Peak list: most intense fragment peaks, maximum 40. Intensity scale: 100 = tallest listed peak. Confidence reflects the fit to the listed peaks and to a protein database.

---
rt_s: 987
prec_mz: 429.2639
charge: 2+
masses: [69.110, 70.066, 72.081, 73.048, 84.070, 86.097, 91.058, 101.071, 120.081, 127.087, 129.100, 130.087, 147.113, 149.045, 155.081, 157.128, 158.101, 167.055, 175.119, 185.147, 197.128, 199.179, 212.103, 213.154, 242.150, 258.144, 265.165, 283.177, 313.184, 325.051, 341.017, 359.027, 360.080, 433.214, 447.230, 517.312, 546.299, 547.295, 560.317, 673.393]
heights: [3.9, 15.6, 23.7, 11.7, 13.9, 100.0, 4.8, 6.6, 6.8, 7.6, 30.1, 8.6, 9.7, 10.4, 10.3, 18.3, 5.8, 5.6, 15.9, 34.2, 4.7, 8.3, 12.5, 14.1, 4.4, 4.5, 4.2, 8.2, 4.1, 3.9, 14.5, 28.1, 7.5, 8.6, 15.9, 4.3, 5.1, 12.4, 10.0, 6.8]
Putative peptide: IAIISQGR
ID confidence: almost certain, 98%
Molecular formula: C37H68N12O11
Monoisotopic mass: 856.5131 Da
Share of listed intensity explained: 30%
Species: Mus musculus
Precursor neutral mass: 856.513 Da
Stretches of unproven order: I1-A2, S5-G7
Fragment annotation:
mz,ion
86.097,imm(L/I)
101.071,imm(Q)
175.119,y1
447.230,y4
560.317,y5
673.393,y6

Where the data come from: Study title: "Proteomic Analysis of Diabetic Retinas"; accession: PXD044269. The sample was obtained from Mus musculus. The sample: strain: C57BL/6J; material: retina; extract: global proteome (no glycan enrichment). The enzyme used for digestion was trypsin. Tandem mass spectra were obtained on LTQ Orbitrap Velos.